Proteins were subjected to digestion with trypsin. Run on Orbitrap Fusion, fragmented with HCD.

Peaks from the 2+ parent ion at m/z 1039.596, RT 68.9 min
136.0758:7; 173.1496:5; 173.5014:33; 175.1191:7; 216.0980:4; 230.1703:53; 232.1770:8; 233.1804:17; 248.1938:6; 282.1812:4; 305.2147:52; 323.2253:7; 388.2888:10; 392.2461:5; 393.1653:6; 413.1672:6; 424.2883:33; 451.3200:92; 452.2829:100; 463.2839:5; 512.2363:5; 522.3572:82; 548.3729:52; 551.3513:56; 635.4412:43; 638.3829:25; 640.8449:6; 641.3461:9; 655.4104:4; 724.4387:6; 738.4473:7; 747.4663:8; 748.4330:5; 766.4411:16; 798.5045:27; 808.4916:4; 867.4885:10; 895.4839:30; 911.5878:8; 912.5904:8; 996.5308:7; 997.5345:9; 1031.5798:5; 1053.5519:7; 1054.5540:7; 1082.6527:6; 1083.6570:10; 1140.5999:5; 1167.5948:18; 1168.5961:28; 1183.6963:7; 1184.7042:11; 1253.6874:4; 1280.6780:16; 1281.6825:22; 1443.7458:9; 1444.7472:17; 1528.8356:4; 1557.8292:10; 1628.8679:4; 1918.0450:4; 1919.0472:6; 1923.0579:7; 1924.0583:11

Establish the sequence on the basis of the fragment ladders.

The precursor, m/z 1039.596 with charge state 2+, has neutral mass 2077.177 Da.

y ladder as read from the C-terminus, with water plus a proton (19.018) as the base:
y1 451.3200: +432.3022 = K(+304.21)
y2 522.3572: +71.0372 = A
y3 635.4412: +113.0840 = L/I
y4 798.5045: +163.0633 = Y
y5 911.5878: +113.0833 = L/I
y7 1082.6527: +171.0649 = maybe G + N; order not shown
y8 1183.6963: +101.0436 = T
Gap between the last y ion and the whole peptide (MH+): 894.49 = a gap, left open

b ions read from the N-terminal end; the starting point is a proton (1.007):
b1 452.2829: +451.2756 = F with the terminal +304.21
b2 551.3513: +99.0684 = V
b3 638.3829: +87.0316 = S
b4 766.4411: +128.0582 = Q
b5 895.4839: +129.0428 = E
b6 996.5308: +101.0469 = T
b7 1053.5519: +57.0211 = G
b8 1167.5948: +114.0429 = N
b9 1280.6780: +113.0832 = L/I
b10 1443.7458: +163.0678 = Y
Delta (MH+ - H2O - last b): 616.43 = a gap, left open

The peptide comes out as [+304.2071]-FVSQETGNLYIAK[+304.2071], calculated mass 2077.170 Da. The steps do not tell L from I, so the letters chosen there are not shown by the ladders.

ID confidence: very high
Interpreted peaks: 136.0758: imm. Y | 216.0980: int. SQ | 305.2147: cleaved tag | 424.2883: a1 | 451.3200: y1 | 452.2829: b1 | 522.3572: y2 | 551.3513: b2 | 635.4412: y3 | 638.3829: b3 | 738.4473: a4 | 748.4330: b4-H2O | 766.4411: b4 | 798.5045: y4 | 867.4885: a5 | 895.4839: b5 | 911.5878: y5 | 912.5904: y5 isotope | 996.5308: b6 | 1053.5519: b7 | 1054.5540: b7 isotope | 1082.6527: y7 | 1167.5948: b8 | 1183.6963: y8 | 1280.6780: b9 | 1281.6825: b9 isotope | 1443.7458: b10